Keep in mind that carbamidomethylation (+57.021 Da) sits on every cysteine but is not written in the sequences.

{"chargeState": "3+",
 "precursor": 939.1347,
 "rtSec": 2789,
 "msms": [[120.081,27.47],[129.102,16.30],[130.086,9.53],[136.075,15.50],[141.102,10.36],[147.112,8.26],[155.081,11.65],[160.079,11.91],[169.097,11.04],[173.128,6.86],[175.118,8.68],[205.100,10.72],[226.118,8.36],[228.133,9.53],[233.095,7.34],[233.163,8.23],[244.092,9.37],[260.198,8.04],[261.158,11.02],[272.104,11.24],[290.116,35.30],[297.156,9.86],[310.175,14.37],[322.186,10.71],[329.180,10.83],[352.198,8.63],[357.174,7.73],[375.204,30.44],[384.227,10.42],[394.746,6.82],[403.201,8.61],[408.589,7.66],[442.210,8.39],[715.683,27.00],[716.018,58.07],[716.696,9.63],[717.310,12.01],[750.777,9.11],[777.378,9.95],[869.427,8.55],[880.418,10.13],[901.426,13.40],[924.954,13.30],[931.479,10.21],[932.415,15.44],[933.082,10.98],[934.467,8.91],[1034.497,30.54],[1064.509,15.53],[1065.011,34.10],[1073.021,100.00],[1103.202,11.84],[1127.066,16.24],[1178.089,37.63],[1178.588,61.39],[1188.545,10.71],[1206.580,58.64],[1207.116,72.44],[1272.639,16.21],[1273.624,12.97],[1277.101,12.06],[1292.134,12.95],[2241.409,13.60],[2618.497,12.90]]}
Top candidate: MTGLGPLPQALYNGEPFKHEEMNIK via the M+1 peak
Estimated confidence: 0.85
Next best: none of these (prob. 0.15)
Elemental formula: C126H196N32O37S2
Explained intensity: 44%
Backbone bonds with an ion: 9 of 24
Neutral mass: 2814.382 Da (M+1 peak)
Residues whose order the peaks leave open: M1-T2, P6-L7, P8-A10, L11-E15, P16-N23
Fragment matches: 147.112 is y1, 260.198 is y2, 1272.639 is y10, 924.954 is y15²⁺, 1073.021 is y18²⁺, 1178.089 is y20²⁺, 233.095 is b2, 290.116 is b3, 403.201 is b4, 129.102 is y1-H2O, 130.086 is y1-NH3, 1064.509 is y18-NH3²⁺, 272.104 is b3-H2O, 442.210 is b5-H2O, 205.100 is a2, 375.204 is a4, 228.133 is int(GLG), 297.156 is int(PQA), 329.180 is int(TGLG), 120.081 is imm F, 136.075 is imm Y, 1065.011 is y18-NH3²⁺ 13C, 1178.588 is y20²⁺ 13C

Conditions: The biological material was derived from Homo sapiens. Enzymatic digestion was performed using trypsin. Fragmentation technique: HCD.